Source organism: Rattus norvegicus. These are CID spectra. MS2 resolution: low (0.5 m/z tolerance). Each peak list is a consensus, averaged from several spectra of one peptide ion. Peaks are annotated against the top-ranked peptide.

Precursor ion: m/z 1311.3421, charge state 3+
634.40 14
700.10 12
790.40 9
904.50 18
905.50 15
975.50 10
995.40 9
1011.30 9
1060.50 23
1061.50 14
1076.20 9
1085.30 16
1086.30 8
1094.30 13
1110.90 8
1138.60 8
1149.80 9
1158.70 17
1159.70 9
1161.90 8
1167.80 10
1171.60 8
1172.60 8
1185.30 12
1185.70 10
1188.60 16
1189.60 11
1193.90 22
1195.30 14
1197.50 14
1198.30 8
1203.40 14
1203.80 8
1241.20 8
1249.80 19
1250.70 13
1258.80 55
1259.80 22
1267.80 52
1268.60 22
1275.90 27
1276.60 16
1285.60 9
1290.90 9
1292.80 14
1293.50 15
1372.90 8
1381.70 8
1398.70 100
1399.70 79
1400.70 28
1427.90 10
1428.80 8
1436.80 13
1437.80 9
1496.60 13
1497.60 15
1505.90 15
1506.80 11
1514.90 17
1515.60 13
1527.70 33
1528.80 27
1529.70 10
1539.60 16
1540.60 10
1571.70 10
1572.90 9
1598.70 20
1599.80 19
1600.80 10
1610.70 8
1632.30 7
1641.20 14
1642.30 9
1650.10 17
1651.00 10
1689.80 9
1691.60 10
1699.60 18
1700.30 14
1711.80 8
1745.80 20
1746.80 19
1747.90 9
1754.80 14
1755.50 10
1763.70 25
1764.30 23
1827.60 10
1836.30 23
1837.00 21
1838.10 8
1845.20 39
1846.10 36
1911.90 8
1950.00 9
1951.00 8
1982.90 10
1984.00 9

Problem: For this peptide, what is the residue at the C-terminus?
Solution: K, that is, lysine.

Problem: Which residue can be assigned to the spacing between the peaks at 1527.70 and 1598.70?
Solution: Peak-to-peak difference 71.00; matches alanine (A), residue mass 71.04.

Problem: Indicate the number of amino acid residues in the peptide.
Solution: The peptide has 36 residues.

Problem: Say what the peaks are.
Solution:
ion	m/z
y5	634.40
y7 +GV	790.40
y8 +N	904.50
y10 +GV	1060.50
y11 +Q	1188.60
y13 +PI	1398.70
y14 +E	1527.70
y15 +A	1598.70
y16 +F	1745.80
y18 +GF	1950.00
y18++	975.50
y23++	1197.50
y32++	1700.30
y33++ +Q	1764.30
b9	1138.60
b13	1539.60
b14 +A	1610.70
b15 +T	1711.80
b17 +SI	1911.90
b18 +A	1982.90
b21++ +GFF	1167.80
b23++ +AE	1267.80
b25++ +PI	1372.90
b26++ +Q	1436.80
b28++ +GV	1514.90
b29++ +N	1571.70
b31++ +GV	1650.10
b34++ +VQY	1845.20
y11-NH3	1171.60
y13-NH3	1381.70
b23-H2O++	1258.80
y10 13C	1061.50
y11 13C	1189.60
y13 13C	1399.70
y14 13C	1528.80
b13 13C	1540.60
y15 13C	1599.80
y16 13C	1746.80
y18 13C	1951.00
b18 13C	1984.00

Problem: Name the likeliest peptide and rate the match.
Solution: YIEQFKDTLNTSVATSIAGFFAEPIQGVNGVVQYPK
Estimated confidence: 0.99

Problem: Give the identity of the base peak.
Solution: The identity of the m/z 1398.70 peak is y13: the last 13 residues (PIQGVNGVVQYPK), charge 1+.

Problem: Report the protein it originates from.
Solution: Alanine--glyoxylate aminotransferase 2, mitochondrial (Agxt2, Q64565), residues 263 to 298.

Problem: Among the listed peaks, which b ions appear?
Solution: b9, b13, b14, b15, b17, b18, b21, b23, b25, b26, b28, b29, b31 and b34.

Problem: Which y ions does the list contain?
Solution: y5, y7, y8, y10, y11, y13, y14, y15, y16, y18, y23, y32 and y33.